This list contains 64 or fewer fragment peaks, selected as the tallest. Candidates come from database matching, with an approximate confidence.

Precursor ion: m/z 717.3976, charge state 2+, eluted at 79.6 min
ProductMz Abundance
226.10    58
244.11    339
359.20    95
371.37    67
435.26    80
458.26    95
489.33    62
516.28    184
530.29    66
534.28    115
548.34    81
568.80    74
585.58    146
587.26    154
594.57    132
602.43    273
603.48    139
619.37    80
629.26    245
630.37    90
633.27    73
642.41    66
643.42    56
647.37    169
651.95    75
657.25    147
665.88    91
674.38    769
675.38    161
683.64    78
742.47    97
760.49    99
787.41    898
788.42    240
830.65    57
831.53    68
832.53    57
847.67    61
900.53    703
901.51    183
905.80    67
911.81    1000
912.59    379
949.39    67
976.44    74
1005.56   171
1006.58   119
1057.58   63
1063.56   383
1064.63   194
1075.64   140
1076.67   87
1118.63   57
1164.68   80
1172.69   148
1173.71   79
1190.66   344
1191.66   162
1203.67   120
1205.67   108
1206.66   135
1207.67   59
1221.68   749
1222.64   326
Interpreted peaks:
  787.41 y7
  674.38 y6
  1221.68 y11
  900.53 y8
  1063.56 y9
  1190.66 b11
  244.11 y2
  1222.64 y11 M+1
  602.43 y11-H2O++
  788.42 y7 M+1
  1064.63 y9 M+1
  516.28 b5-H2O
  901.51 y8 M+1
  647.37 b6
  1191.66 b11 M+1
  675.38 y6 M+1
  587.26 y5
  1172.69 b11-H2O
  657.25 y6-NH3
  1075.64 b10
  1203.67 y11-H2O
  534.28 b5
  760.49 b7
  742.47 b7-H2O
  458.26 y4
  359.20 y3
  1076.67 b10 M+1
  619.37 a6
  1164.68 y10
  1173.71 b11-H2O M+1
  651.95 y12-H2O++
  976.44 b9
  371.37 b4
  1057.58 b10-H2O
  847.67 b8
  226.10 y2-H2O
Ranking:
  LVGTYIISEVDPK (0.99)
Elemental formula: C66H108N14O21; Theoretical neutral mass: 1432.7813 Da; Error: -0.5 ppm; Backbone bonds with an ion: 10 of 12; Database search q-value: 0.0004; Species: Mesomycoplasma hyopneumoniae; Residues whose order the peaks leave open: L1-V2, P12-K13

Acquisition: Organisms in this study: Mesomycoplasma hyopneumoniae 232 and Mycoplasma feriruminatoris. Recorded for this sample: strain: 232; material: cells; medium: Hayflick medium without glucose with 0.5% sodium pyruvate; time: 48 h growth. Protease used: trypsin. Acquisition details: instrument LTQ Orbitrap Velos, fragmentation CID. Fragment m/z values are accurate only to about 0.5.